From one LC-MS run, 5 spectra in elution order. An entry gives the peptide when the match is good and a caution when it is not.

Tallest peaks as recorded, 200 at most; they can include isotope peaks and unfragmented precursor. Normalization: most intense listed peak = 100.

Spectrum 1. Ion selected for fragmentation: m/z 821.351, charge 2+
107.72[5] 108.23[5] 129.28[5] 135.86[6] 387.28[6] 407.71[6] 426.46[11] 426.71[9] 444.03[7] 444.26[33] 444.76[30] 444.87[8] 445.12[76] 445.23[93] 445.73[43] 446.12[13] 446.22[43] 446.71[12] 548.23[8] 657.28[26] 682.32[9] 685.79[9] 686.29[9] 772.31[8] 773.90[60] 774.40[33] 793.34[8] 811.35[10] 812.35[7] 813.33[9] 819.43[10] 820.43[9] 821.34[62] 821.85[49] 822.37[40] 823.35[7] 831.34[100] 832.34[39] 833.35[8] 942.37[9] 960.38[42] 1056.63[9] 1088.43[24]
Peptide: VGDGPQQEPGEDEER
Reliability: 90%
Backbone bonds with an ion: 6 of 14
Peak labels: 548.23 y4, 831.34 y7, 960.38 y8, 1088.43 y9, 657.28 y11(2+), 685.79 y12(2+), 682.32 b7, 811.35 b8, 813.33 y7-H2O, 942.37 y8-H2O, 793.34 b8-H2O, 821.34 prec(2+), 686.29 y12(2+) isotope, 812.35 b8 isotope, 832.34 y7 isotope, 833.35 y7 2nd isotope

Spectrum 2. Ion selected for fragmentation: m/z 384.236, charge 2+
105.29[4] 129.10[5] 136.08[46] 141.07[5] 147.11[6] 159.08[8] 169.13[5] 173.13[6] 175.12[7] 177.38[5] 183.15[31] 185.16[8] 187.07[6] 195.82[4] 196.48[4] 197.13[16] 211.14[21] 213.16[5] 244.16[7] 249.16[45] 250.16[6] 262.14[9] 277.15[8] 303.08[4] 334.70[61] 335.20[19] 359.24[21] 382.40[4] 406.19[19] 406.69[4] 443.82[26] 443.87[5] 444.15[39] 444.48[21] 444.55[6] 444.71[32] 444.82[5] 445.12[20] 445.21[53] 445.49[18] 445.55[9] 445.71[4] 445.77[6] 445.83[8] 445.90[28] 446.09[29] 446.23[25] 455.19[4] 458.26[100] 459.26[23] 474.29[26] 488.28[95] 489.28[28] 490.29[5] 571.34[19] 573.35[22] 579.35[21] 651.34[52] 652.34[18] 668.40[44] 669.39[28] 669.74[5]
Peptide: VPLPVDK
Reliability: 95%
Backbone bonds with an ion: 5 of 6
Peak labels: 147.11 y1, 262.14 y2, 458.26 y4, 571.34 y5, 668.40 y6, 334.70 y6(2+), 197.13 b2, 129.10 y1-H2O, 169.13 a2, 335.20 y6(2+) isotope, 459.26 y4 isotope

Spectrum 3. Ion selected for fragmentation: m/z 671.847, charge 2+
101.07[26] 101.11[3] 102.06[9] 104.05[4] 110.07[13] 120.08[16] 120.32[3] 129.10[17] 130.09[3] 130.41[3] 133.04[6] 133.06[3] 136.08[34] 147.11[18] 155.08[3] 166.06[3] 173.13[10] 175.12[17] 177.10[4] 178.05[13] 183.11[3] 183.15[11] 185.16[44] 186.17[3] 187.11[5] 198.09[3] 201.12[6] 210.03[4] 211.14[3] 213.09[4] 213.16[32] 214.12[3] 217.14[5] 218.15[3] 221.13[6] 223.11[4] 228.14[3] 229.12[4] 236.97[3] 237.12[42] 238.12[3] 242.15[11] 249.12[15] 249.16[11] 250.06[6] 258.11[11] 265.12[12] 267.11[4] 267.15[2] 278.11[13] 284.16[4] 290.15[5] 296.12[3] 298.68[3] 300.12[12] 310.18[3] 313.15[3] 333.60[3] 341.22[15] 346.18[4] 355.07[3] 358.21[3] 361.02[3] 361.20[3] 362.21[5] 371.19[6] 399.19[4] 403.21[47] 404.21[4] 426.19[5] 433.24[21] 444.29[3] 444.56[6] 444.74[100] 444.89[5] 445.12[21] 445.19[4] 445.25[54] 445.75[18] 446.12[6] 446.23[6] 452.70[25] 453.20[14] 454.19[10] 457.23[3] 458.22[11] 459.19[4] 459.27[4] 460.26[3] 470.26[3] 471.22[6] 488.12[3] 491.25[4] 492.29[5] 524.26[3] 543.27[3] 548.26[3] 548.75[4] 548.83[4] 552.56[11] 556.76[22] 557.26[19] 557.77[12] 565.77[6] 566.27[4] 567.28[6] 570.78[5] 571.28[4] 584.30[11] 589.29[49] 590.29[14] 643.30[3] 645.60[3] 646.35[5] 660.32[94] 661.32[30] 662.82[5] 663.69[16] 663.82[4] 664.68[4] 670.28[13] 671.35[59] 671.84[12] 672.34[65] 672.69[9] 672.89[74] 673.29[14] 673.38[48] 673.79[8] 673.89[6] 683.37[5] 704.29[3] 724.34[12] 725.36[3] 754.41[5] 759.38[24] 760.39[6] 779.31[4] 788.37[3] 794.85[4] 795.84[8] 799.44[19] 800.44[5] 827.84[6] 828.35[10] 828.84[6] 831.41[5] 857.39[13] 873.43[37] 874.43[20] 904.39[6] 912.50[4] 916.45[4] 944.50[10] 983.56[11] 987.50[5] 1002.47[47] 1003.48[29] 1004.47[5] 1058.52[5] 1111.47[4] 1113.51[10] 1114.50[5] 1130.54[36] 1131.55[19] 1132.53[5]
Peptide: unassigned

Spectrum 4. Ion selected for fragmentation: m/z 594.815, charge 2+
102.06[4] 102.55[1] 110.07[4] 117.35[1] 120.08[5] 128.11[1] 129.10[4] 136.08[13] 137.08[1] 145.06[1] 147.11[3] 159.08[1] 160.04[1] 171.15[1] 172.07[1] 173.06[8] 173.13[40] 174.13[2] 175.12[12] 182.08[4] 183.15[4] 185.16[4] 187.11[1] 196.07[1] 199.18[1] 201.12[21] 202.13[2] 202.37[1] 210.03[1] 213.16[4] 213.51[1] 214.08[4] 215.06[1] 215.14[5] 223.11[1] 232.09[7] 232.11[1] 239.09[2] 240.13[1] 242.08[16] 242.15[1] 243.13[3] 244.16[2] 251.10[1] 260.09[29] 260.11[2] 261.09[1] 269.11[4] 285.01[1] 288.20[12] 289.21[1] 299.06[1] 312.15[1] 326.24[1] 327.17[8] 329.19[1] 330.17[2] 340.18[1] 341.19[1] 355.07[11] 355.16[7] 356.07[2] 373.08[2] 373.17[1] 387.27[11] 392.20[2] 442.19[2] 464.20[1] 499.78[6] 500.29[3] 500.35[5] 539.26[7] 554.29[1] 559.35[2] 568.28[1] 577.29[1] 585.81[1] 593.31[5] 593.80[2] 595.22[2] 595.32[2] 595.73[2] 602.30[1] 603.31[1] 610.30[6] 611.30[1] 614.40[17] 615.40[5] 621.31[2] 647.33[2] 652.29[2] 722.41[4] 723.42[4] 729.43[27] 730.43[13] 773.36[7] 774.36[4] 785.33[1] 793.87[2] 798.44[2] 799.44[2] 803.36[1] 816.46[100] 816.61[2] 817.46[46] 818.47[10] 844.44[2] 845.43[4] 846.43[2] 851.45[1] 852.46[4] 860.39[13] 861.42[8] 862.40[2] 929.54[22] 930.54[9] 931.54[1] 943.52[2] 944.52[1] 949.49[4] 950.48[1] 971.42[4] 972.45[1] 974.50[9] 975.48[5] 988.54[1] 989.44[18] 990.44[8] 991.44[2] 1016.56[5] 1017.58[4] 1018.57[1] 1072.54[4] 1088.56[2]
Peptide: DGSLSDNLVLR
Reliability: 99%
Backbone bonds with an ion: 9 of 10
Peak labels: 175.12 y1, 288.20 y2, 387.27 y3, 500.35 y4, 614.40 y5, 729.43 y6, 816.46 y7, 929.54 y8, 173.06 b2, 260.09 b3, 373.17 b4, 798.44 y7-H2O, 499.78 y9-H2O(2+), 242.08 b3-H2O, 355.16 b4-H2O, 442.19 b5-H2O, 785.33 b8-NH3, 145.06 a2, 232.09 a3, 585.81 prec-H2O(2+), 173.13 SL-CO internal, 185.16 LV-CO internal, 201.12 SL internal, 213.16 LV internal, 326.24 LVL internal, 174.13 SL-CO internal isotope, 202.13 SL internal isotope, 261.09 b3 isotope, 289.21 y2 isotope, 500.29 y9-H2O(2+) isotope, 615.40 y5 isotope, 730.43 y6 isotope, 799.44 y7-H2O isotope, 817.46 y7 isotope, 818.47 y7 2nd isotope, 930.54 y8 isotope, 931.54 y8 2nd isotope

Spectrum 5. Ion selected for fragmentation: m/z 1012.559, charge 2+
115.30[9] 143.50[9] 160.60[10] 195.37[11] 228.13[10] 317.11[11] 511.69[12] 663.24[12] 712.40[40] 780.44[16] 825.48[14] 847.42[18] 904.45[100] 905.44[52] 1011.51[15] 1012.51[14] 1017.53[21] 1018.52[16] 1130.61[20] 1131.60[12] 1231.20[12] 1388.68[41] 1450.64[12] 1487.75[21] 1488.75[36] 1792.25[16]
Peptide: NLPLVVEELLGTSNALDAR
Reliability: 90%
Backbone bonds with an ion: 7 of 18
Peak labels: 847.42 y8, 904.45 y9, 1017.53 y10, 1130.61 y11, 1388.68 y13, 1487.75 y14, 228.13 b2, 1488.75 y14 isotope

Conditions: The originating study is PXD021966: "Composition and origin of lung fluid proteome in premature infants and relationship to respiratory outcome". The analysed material came from Homo sapiens. Global proteomics of tracheal aspirate and plasma from intubated extremely premature infants with lung injury, to find the composition and origin of lung fluid proteins and candidate biomarkers of later respiratory outcome. This deposit contains tracheal aspirate and plasma runs from different infants. Sample conditions: material: tracheal aspirate; clinical group: intubated premature infant with lung injury. Protein cleavage by trypsin. Instrument: Q Exactive, HCD.